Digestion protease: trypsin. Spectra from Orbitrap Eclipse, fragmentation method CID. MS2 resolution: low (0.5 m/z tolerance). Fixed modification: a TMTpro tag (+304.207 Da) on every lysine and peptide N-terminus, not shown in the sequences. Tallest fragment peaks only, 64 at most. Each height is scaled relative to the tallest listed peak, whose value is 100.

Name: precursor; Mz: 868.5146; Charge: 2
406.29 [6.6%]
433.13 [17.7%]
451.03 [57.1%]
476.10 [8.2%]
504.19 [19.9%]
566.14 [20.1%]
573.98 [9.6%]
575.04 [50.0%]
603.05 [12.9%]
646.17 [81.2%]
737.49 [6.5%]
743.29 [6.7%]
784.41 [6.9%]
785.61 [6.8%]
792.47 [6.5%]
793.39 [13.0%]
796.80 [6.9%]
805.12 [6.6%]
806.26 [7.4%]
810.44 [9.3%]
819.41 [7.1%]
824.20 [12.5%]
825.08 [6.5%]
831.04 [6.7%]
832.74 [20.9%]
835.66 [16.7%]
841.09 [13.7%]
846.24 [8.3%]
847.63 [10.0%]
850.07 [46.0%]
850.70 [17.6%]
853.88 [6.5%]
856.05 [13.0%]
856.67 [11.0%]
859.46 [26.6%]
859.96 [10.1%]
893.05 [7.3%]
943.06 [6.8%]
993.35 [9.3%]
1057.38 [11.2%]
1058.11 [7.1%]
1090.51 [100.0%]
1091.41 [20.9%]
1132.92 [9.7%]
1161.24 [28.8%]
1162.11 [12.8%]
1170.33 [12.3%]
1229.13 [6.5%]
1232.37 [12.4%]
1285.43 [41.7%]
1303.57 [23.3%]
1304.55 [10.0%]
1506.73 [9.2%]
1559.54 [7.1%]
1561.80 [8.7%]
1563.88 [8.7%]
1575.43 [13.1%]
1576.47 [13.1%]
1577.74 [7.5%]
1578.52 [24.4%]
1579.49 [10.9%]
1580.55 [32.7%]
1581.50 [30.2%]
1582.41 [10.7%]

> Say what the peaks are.
b1+ or y1-H2O+ (433.13), y1+ (451.03), a2+ (476.10), b2+ (504.19), y2+ (566.14), b3+ (575.04), b4+ (646.17), b5+ (743.29), y4+ (793.39), p-H2O++ (859.46), y6+ (993.35), b8+ (1057.38), y7+ (1090.51), y7+ iso1 (1091.41), b9+ (1170.33), y9+ (1232.37), b10+ (1285.43), y10+ (1303.57), y10+ iso1 (1304.55)

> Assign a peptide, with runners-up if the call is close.
QAAAPLSNIDK [firm, 99%]

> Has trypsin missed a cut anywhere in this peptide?
No site was missed.

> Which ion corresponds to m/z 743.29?
m/z 743.29 is due to b5+, that is, the first 5 residues (QAAAP), charge 1+.